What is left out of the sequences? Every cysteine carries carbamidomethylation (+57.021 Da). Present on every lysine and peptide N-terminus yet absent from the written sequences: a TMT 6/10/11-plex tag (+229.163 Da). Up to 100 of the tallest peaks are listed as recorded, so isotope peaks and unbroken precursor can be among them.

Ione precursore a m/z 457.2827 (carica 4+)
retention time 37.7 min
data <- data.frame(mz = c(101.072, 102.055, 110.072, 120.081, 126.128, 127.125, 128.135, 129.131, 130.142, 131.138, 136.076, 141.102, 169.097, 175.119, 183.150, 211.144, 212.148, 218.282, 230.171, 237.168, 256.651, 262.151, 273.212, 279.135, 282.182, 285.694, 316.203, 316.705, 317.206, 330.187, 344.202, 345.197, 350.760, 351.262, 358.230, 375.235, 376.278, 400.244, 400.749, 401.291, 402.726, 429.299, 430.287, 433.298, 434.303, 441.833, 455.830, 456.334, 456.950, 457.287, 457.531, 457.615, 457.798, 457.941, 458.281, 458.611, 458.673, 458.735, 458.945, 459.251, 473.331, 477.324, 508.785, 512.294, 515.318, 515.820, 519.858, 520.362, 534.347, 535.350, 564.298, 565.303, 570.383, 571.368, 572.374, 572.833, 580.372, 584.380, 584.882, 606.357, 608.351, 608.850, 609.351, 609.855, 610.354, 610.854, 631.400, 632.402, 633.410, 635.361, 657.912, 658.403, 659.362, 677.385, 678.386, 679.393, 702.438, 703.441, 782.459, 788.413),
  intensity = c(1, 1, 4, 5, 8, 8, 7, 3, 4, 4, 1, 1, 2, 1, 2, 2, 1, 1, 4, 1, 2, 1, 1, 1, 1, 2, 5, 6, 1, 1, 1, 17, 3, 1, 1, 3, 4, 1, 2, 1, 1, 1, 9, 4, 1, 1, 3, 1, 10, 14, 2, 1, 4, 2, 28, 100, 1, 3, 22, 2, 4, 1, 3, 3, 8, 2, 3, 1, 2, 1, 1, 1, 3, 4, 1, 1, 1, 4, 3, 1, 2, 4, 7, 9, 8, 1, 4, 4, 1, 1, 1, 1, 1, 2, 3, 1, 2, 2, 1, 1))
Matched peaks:
  101.07 immonium Q
  102.06 immonium E
  110.07 immonium H
  120.08 immonium F
  126.13 reporter
  127.13 reporter
  128.14 reporter
  129.13 reporter
  130.14 reporter
  131.14 reporter
  175.12 y1
  230.17 intact tag
  256.65 y4^2
  262.15 y2
  330.19 y5^2
  350.76 b2^2
  351.26 b2^2 13C
  375.24 y3
  512.29 y4
  519.86 b5^2
  520.36 b5^2 13C
  584.38 b6^2
  584.88 b6^2 13C
  657.91 b7^2
  659.36 y5
  788.41 y6
Rank 1: KLPIQEFHLSR
Match confidence: 0.99
Modified residues: only the fixed ones; Theoretical neutral mass: 1825.0980 Da; Precursor mass error: +2.0 ppm; Intensity explained: 18%; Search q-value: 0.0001; Neutral mass: 1825.102 Da; Stretches of unproven order: K1-L2, P3-Q5

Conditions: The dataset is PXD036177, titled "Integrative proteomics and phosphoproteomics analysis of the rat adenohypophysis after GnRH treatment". The sample was prepared from Rattus norvegicus. Sample conditions: material: adenohypophysis; multiplexed conditions: negative control and GnRH (gonadorelin) treated. Protein digestion was performed with trypsin. Measured on Q Exactive HF (HCD).